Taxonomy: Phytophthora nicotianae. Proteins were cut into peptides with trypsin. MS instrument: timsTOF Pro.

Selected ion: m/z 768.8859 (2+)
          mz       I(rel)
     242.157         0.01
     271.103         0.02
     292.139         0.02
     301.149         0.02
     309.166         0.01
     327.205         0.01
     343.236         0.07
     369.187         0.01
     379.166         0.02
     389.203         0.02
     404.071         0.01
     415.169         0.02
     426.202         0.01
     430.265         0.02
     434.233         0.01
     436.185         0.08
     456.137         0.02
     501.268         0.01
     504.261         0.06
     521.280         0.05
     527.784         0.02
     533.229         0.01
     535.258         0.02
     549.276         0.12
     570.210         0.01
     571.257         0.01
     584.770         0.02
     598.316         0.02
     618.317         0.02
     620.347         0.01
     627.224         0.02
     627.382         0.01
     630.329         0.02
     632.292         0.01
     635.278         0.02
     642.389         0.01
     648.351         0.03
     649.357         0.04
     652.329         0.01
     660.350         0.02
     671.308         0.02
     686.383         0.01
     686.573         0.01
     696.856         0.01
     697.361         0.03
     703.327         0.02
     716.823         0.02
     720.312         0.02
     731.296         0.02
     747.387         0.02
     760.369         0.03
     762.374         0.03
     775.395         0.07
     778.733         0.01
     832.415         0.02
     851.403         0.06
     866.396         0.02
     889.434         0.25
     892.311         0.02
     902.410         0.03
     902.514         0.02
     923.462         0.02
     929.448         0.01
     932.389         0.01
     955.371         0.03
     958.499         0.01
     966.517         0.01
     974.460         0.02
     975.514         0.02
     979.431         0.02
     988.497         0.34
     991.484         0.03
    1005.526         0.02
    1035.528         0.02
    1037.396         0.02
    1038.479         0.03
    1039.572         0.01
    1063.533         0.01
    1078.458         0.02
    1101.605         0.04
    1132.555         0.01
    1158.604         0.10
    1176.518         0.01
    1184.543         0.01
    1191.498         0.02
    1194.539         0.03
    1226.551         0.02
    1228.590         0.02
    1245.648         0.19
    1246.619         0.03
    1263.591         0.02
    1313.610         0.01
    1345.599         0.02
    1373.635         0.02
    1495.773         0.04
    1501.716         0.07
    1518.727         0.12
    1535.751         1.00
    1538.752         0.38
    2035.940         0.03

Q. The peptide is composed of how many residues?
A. 15 residues in total.

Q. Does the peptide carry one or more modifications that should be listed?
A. The answer is no.

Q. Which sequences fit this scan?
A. SGFSGIVNDETSPVK, probability 0.99

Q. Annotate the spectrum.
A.
mz,ion
327.205,int. IVN
343.236,y3
379.166,b4
430.265,y4
436.185,b5
549.276,b6
620.347,a7
630.329,b7-H2O
648.351,b7
660.350,y6
696.856,y13²⁺
760.369,prec-NH3²⁺
762.374,b8
775.395,y7
889.434,y8
988.497,y9
1101.605,y10
1158.604,y11
1176.518,b12-H2O
1194.539,b12
1228.590,y12-NH3
1245.648,y12
1373.635,b14-NH3

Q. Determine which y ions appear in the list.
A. y3, y4, y6, y7, y8, y9, y10, y11, y12 and y13.